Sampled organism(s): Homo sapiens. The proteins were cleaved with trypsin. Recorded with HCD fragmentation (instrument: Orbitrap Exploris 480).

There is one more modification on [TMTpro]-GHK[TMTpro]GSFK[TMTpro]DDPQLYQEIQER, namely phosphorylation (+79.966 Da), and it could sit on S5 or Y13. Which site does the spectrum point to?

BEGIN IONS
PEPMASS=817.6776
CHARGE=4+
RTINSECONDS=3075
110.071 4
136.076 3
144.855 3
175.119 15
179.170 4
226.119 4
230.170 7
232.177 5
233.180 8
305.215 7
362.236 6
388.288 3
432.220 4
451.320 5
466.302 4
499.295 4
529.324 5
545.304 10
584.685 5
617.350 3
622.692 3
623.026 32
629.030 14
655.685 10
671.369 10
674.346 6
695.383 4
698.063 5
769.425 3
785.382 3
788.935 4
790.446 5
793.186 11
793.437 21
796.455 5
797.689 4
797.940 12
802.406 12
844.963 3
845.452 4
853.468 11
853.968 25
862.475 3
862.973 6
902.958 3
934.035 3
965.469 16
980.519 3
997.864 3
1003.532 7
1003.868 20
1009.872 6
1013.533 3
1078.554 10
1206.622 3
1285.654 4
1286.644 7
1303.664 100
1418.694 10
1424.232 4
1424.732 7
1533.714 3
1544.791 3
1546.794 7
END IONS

Site: S5. Peptide: [TMTpro]-GHK[TMTpro]GS[Phospho]FK[TMTpro]DDPQLYQEIQER. Modification at S5 explains y7 at 965.469, y8 at 1078.554 and y10 at 1303.664; modification at Y13 does not.

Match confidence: 99%
Fragment matches:
110.071,H immonium
136.076,Y immonium
175.119,y1
226.119,internal PQ
305.215,intact tag
362.236,b1
432.220,y3
466.302,b3^2+
499.295,b2
529.324,b5-H3PO4^2+
545.304,y4
655.685,b9^3+
674.346,y5
785.382,y6-NH3
793.186,parent-H3PO4^4+
793.437,parent-H3PO4^4+ iso1
802.406,y6
934.035,b9-H3PO4^2+
965.469,y7
1078.554,y8
1206.622,y9
1285.654,b6-NH3
1286.644,y10-NH3
1303.664,y10
1418.694,y11
1533.714,y12